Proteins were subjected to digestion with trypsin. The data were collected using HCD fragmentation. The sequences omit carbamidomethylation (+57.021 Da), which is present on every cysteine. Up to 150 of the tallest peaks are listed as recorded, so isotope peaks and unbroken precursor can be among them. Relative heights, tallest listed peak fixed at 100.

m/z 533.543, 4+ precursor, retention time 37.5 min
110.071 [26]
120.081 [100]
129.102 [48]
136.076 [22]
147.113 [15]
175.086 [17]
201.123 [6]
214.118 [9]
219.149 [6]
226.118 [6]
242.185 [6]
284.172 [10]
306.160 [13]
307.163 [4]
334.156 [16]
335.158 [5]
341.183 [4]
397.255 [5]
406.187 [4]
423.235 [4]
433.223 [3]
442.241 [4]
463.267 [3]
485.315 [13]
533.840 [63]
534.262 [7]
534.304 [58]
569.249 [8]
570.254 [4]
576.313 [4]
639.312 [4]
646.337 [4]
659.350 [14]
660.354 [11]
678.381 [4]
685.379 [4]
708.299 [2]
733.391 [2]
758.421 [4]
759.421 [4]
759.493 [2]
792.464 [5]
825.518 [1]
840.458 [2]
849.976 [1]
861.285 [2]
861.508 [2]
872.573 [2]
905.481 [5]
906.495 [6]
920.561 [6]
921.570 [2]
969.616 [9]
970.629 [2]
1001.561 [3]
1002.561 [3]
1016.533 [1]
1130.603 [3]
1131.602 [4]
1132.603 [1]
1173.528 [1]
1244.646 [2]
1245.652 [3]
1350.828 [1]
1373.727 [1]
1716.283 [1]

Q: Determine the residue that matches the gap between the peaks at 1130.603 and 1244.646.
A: Measured gap 114.043 versus residue mass 114.043: a match to asparagine (N).

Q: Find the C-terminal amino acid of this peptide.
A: Lysine, written K.

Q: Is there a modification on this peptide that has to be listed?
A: None.

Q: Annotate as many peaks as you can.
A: y1 +K 147.11; y2 +H 284.17; y3 +I 397.26; y5 +FD 659.35; y6 +V 758.42; y7 +F 905.48; y9 +PQ 1130.60; y10 +N 1244.65; y14++ 849.98; b2 +FW 334.16; b3 +V 433.22; b5 +NV 646.34; b6 +I 759.42; b8 +KN 1001.56; b11 +PQF 1373.73; y1-H2O 129.10; y8-NH3 1016.53; a2 306.16; int VN 214.12; int PQ 226.12; int IK 242.19; imm. H 110.07; imm. F 120.08; a2 iso1 307.16; b2 iso1 335.16; y5 iso1 660.35; b8 iso1 1002.56; y9 iso1 1131.60; y9 iso2 1132.60

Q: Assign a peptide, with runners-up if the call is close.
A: FWVNVIKNPQFVFDIHK
Probability correct: 99%